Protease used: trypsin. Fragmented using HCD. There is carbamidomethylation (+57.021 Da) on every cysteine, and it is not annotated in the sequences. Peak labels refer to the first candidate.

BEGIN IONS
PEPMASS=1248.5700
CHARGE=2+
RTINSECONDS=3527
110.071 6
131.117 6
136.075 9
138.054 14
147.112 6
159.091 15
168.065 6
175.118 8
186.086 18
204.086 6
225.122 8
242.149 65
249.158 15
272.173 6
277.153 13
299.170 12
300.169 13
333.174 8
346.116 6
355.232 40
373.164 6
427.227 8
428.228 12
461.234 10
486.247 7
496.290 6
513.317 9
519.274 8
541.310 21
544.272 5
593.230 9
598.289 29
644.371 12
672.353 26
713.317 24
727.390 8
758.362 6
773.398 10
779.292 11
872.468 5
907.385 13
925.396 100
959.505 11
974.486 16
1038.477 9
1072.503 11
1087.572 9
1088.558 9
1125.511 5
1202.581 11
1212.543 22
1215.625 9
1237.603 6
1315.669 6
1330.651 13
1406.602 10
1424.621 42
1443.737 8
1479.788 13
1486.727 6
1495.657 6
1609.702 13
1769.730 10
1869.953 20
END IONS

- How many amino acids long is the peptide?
  The peptide has 22 residues.

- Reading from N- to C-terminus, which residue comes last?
  It is lysine (K).

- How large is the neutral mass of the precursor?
  Neutral mass = 2 × (m/z − 1.00728) = 2495.125 Da.

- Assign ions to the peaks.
  925.396 [y8]; 242.149 [b2]; 1424.621 [y13]; 355.232 [b3]; 598.289 [y5]; 713.317 [y6]; 1212.543 [y11]; 541.310 [b4]; 186.086 [int(QG)]; 159.091 [Imm-W]; 300.169 [int(LW)]; 907.385 [y8-H2O]; 1609.702 [y16]; 428.228 [int(QLW)]; 1072.503 [b9]; 1769.730 [y17]; 461.234 [y4]; 1406.602 [y13-H2O]; 593.230 [int(PDDHQ)]; 1038.477 [y9]; 513.317 [a4]; 727.390 [b5]; 333.174 [y3]; 225.122 [b2-NH3]; 486.247 [int(LWW)]; 373.164 [int(WW)]; 346.116 [int(CGGA)]; 272.173 [int(LW-CO)]; 147.112 [y1]; 110.071 [Imm-H]; 1495.657 [y14]; 1125.511 [y10]

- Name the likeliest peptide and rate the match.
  {"LQLWWCGGAPDSSIPDDHQGEK": "90%"}

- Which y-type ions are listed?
  y1, y3, y4, y5, y6, y8, y9, y10, y11, y13, y14, y16 and y17.

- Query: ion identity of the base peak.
  mz=925.396; ion=y8; description=the last 8 residues (PDDHQGEK), charge 1+

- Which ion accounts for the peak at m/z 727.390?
  The annotation at m/z 727.390 is b5, which stands for the first 5 residues (LQLWW), charge 1+.

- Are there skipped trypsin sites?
  No missed sites.